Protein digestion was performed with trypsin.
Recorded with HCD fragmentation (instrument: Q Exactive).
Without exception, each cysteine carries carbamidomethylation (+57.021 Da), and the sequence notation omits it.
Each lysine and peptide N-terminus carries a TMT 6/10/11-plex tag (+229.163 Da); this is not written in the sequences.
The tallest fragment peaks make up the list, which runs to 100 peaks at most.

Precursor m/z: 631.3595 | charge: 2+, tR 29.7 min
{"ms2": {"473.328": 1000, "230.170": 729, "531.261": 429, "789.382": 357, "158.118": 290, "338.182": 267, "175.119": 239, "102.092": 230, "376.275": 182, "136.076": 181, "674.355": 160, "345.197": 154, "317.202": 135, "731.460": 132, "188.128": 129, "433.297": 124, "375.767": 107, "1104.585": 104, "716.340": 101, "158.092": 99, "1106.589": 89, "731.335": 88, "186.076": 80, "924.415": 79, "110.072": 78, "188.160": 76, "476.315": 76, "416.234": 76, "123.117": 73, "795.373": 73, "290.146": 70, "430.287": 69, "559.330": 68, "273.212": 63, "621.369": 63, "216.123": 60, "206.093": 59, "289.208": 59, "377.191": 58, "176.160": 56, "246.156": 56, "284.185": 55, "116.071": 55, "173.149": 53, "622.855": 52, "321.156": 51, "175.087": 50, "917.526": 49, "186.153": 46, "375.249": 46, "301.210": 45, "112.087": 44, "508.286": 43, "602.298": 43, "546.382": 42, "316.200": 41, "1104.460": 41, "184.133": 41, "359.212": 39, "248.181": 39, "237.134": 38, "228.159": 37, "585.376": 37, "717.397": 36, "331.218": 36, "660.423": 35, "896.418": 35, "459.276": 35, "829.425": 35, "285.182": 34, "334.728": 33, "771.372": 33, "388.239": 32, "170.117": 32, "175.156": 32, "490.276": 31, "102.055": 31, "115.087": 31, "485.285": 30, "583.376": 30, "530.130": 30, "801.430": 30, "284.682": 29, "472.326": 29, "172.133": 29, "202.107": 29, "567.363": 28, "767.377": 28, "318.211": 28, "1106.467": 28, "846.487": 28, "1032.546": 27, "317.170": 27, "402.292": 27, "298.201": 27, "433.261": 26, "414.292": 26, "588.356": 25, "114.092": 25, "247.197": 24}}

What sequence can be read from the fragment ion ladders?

The precursor is at m/z 631.3595, its charge is 2+, and its neutral mass is 1260.704 Da.

y ions: C-terminus first, starting mass water plus a proton (19.018):
y1 376.275: +357.257 = K(+229.16)
y2 433.297: +57.022 = G
y3 546.382: +113.085 = L/I
y4 660.423: +114.041 = N
y5 731.460: +71.037 = A
y6 846.487: +115.027 = D
y7 917.526: +71.039 = A
Delta (MH+ - last y): 344.19 = D with the terminal +229.16

Beginning at a proton (1.007), read the b ions from the N-terminus:
b1 345.197: +344.190 = D with the terminal +229.16
b2 416.234: +71.037 = A
b3 531.261: +115.027 = D
b4 602.298: +71.037 = A
b5 716.340: +114.042 = N
b6 829.425: +113.085 = L/I
Delta (MH+ - H2O - last b): 414.28 = a gap, perhaps G + K(+229.16)

The peptide matched here is DADANLGK; its mass is calculated as 1260.708 Da. The ladders do not distinguish L from I.

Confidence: 99%
Matched peaks: 230.170 cleaved tag; 317.202 a1; 345.197 b1; 376.275 y1; 388.239 a2; 416.234 b2; 433.297 y2; 531.261 b3; 546.382 y3; 602.298 b4; 660.423 y4; 716.340 b5; 731.460 y5; 801.430 a6; 829.425 b6; 846.487 y6; 917.526 y7